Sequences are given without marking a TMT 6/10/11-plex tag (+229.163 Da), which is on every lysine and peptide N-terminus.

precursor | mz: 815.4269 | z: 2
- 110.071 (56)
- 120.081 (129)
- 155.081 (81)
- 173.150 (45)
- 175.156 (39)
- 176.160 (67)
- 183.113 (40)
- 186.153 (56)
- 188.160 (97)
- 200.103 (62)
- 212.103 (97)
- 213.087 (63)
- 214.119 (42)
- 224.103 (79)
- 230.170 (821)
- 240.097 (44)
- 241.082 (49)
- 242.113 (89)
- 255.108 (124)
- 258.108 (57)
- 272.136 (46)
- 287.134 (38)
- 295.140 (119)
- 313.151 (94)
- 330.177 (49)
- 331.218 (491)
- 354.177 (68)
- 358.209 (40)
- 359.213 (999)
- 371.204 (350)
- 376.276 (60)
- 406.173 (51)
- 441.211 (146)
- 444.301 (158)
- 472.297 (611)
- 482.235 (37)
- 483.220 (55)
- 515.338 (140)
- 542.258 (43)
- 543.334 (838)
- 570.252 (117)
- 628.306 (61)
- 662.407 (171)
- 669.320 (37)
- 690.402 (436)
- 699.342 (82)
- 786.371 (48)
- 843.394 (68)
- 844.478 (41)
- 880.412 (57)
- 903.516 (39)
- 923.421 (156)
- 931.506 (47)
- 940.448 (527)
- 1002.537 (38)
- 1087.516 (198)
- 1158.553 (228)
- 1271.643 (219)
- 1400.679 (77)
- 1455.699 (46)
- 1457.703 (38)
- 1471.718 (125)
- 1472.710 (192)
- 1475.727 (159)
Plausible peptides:
1. ELAFPGSAQEVD[Dehydrated]R (85%)
PTMs: dehydration on D12
Precursor mass error: +1.9 ppm
Matched intensity: 82%
Backbone bonds with an ion: 10 of 12
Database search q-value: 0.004
Residues whose order the peaks leave open: Q9-E10, D12-R13
Ion assignments: 120.081 = Imm-F, 155.081 = internal PG, 200.103 = internal AQ, 224.103 = internal PGS-H2O, 230.170 = tag ion, 240.097 = internal QE-H2O, 242.113 = internal PGS, 255.108 = y2-NH3+, 258.108 = internal QE, 272.136 = y2+, 287.134 = internal SAQ, 313.151 = internal PGSA, 331.218 = a1+, 354.177 = y3-NH3+, 359.213 = b1+, 371.204 = y3+, 441.211 = internal PGSAQ, 444.301 = a2+, 472.297 = b2+, 482.235 = y4-H2O+, 483.220 = y4-NH3+, 515.338 = a3+, 543.334 = b3+, 570.252 = internal PGSAQE, 628.306 = y5+, 662.407 = a4+, 690.402 = b4+, 699.342 = y6+, 786.371 = y7+, 843.394 = y8+, 844.478 = b6+, 903.516 = a7+, 923.421 = y9-NH3+, 931.506 = b7+, 940.448 = y9+, 1002.537 = b8+, 1087.516 = y10+, 1158.553 = y11+, 1271.643 = y12+

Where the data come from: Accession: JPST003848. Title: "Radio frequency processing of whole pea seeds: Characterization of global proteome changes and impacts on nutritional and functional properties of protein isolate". The material is from Lathyrus oleraceus subsp. oleraceus. Conditions of this sample: material: seed protein isolate. The peptides come from proteins digested with trypsin. Setup: Q Exactive, HCD.